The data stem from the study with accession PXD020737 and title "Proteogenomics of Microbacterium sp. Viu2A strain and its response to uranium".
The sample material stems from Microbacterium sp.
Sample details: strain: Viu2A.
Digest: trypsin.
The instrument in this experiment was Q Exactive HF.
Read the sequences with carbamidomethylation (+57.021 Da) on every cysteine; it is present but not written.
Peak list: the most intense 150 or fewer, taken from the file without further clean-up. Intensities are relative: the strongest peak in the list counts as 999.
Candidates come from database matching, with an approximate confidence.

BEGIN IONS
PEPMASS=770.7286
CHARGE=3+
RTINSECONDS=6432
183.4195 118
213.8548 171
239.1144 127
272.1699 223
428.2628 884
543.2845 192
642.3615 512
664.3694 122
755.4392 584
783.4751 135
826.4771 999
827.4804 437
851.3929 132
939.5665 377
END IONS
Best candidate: HTQLQENFGANMLAIVDGVPR
ID confidence: 0.90
Chemical formula: C100H160N30O31S
Precursor error: +2.3 ppm
Share of listed intensity explained: 89%
Residues the ladder does not order: H1-T2, Q3-N7, F8-M12, G18-V19, P20-R21
Annotated peaks: 239.11 -> b2, 272.17 -> y2, 428.26 -> y4, 543.28 -> y5, 642.36 -> y6, 755.44 -> y7, 826.48 -> y8, 827.48 -> y8 13C, 851.39 -> b7, 939.57 -> y9